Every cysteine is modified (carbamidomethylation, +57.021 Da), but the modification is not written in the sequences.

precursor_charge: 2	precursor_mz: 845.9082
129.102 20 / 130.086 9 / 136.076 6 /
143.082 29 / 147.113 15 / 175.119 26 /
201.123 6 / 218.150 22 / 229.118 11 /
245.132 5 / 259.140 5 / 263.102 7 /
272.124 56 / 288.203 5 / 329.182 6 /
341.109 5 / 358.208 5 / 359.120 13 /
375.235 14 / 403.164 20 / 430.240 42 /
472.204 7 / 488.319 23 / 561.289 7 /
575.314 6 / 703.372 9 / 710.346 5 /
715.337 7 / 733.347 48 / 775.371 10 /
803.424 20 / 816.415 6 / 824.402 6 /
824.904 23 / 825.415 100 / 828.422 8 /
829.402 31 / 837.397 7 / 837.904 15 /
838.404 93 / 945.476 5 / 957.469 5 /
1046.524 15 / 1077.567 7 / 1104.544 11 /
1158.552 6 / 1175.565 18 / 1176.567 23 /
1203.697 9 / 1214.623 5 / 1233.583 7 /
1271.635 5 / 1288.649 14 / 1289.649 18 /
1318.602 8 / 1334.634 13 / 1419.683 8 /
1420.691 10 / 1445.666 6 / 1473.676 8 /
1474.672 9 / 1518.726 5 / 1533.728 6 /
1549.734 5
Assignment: (+43.01)-VEMLETERGQQEAK (99%)
Molecular formula: C68H115N21O27S
Calculated mass: 1689.7992 Da
Intensity explained: 33%
Cleavages seen: 8 of 13
Protein: Nuclear mitotic apparatus protein 1 (NUMA1, Q14980)
Location: 436-449
Observed mass: 1689.802 Da
Interpreted peaks: [(129.10, "y1-H2O"), (130.09, "y1-NH3"), (143.08, "b1"), (147.11, "y1"), (201.12, "y2-NH3"), (218.15, "y2"), (272.12, "b2"), (329.18, "y3-H2O"), (403.16, "b3"), (710.35, "y12 2+"), (837.40, "prec-NH3 2+"), (945.48, "y8"), (1046.52, "y9"), (1175.57, "y10"), (1176.57, "y10 13C"), (1288.65, "y11"), (1289.65, "y11 13C"), (1419.68, "y12"), (1420.69, "y12 13C"), (1445.67, "a12"), (1473.68, "b12"), (1474.67, "b12 13C")]

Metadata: Organism: Homo sapiens. Recorded for this sample: clinical group: histologically normal; time: adult; material: natural killer cells; extract: basic reversed-phase peptide fractionation; method: basic reversed-phase fractionation, LTQ Orbitrap Elite; fraction: 16. The peptides result from digestion with trypsin. Precursors were fragmented using HCD.